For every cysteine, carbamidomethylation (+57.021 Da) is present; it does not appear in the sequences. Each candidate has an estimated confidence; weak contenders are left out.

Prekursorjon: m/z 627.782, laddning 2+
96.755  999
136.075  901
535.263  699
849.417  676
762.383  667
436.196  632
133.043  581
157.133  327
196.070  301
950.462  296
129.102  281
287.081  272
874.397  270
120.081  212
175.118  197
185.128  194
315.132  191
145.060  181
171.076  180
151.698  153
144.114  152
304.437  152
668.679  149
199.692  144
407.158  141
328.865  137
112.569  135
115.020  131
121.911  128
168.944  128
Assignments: 175.118 is y_1, 436.196 is y_3, 535.263 is y_4, 762.383 is y_6, 849.417 is y_7, 950.462 is y_8, 145.060 is b_2, 287.081 is b_3-H2O, 133.043 is C(cam) immonium
Best hit: GSCTSQVVCTR
Match probability: 0.99
Mods: only the fixed ones
Chemical formula: C47H83N17O19S2
Explained intensity: 44%
From protein: Uncharacterized protein (TRIADDRAFT_57837, B3S1P6)
Location: 265-275
Neutral mass: 1253.549 Da
Order not shown by the fragments: G1-S2, Q6-V7, C9-T10

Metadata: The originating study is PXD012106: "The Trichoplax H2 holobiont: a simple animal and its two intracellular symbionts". Source organism: Trichoplax sp. H2. The sample: material: whole animals. The digesting enzyme was trypsin. MS instrument: Q Exactive | fragmentation: HCD.